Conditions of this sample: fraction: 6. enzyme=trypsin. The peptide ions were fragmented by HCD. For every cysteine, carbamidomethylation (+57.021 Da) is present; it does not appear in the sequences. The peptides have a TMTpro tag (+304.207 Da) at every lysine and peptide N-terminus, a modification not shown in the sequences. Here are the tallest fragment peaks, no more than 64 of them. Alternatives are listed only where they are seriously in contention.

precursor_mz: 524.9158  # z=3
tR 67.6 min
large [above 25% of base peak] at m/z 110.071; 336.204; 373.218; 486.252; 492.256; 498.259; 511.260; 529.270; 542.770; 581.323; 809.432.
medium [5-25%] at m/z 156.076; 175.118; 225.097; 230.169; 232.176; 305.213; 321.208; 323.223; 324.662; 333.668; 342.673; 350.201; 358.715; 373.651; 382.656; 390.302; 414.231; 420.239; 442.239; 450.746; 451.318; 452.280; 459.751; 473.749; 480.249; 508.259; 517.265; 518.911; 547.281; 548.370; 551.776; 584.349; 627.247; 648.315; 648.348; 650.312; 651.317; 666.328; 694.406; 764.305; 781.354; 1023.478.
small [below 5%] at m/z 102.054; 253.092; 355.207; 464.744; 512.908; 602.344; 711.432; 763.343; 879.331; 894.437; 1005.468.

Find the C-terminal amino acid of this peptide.
Arginine, R.

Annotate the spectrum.
| m/z | ion |
|---|---|
| 809.432 | b4 |
| 110.071 | Imm-H |
| 581.323 | b2 |
| 373.218 | y3 |
| 529.270 | y5-H3PO4 |
| 492.256 | precursor-H3PO4 3+ |
| 473.749 | b5 2+ |
| 175.118 | y1 |
| 452.280 | b1 |
| 518.911 | precursor-H2O 3+ |
| 694.406 | b3 |
| 442.239 | y4-H3PO4 |
| 382.656 | y6 2+ |
| 551.776 | b7-H3PO4 2+ |
| 666.328 | y6-H3PO4 |
| 627.247 | y5 |
| 781.354 | y7-H3PO4 |
| 517.265 | b6 2+ |
| 333.668 | y6-H3PO4 2+ |
| 225.097 | int. HS |
| 305.213 | whole tag |
| 1023.478 | y9-H3PO4 |
| 764.305 | y6 |
| 373.651 | y6-H2O 2+ |
| 508.259 | b6-H2O 2+ |
| 355.207 | y3-H2O |
| 464.744 | b5-H2O 2+ |
| 879.331 | y7 |
| 102.054 | Imm-E |
| 894.437 | y8-H3PO4 |
| 253.092 | int. DH |

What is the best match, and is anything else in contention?
FELDHSS(+79.97)PTR - 98%